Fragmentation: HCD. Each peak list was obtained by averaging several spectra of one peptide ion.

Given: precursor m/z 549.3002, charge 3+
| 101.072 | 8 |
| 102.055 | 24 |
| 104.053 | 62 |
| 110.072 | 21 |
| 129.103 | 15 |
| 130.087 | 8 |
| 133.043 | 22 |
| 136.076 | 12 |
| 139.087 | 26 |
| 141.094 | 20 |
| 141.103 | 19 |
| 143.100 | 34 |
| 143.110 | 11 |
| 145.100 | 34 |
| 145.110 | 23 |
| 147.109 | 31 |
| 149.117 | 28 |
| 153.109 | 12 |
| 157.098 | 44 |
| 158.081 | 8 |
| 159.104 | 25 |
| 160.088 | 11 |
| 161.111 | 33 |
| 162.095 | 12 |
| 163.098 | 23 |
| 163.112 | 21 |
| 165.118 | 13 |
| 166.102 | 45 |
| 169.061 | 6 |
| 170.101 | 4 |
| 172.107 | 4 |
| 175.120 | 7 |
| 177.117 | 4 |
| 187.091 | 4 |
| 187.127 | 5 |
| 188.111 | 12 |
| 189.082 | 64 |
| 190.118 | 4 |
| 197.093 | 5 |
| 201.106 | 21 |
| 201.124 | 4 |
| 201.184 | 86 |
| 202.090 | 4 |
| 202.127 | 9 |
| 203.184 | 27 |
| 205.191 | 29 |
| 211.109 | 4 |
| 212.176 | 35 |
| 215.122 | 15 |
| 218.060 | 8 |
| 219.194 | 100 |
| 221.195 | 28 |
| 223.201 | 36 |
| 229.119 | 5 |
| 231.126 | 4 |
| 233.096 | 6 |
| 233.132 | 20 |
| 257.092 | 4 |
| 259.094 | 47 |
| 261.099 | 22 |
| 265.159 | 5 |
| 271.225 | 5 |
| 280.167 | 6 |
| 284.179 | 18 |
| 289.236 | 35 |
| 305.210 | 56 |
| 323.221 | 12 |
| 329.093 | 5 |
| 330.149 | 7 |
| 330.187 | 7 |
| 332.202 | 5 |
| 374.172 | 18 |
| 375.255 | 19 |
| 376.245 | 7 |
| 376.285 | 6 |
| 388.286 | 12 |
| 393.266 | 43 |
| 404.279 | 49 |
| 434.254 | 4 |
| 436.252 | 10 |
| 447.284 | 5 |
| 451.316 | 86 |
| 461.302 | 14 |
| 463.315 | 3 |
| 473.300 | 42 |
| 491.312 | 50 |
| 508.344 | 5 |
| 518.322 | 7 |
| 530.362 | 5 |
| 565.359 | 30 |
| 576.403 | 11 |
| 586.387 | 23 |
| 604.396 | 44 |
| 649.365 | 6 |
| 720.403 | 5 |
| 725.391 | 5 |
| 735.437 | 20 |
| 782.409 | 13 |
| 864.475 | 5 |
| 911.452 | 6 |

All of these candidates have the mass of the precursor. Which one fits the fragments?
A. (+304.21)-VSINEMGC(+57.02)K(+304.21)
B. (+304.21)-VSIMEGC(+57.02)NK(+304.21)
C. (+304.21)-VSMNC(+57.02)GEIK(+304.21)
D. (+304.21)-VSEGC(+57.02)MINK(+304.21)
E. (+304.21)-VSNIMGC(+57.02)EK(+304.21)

B: (+304.21)-VSIMEGC(+57.02)NK(+304.21).

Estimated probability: 99%
Interpreted peaks:
102.055: imm. E
104.053: imm. M
133.043: imm. C(cam)
305.210: intact tag
374.172: int IME
376.285: a1
404.279: b1
451.316: y1
463.315: a2
473.300: b2-H2O
491.312: b2
565.359: y2
576.403: a3
586.387: b3-H2O
604.396: b3
725.391: y3
735.437: b4
782.409: y4
864.475: b5
911.452: y5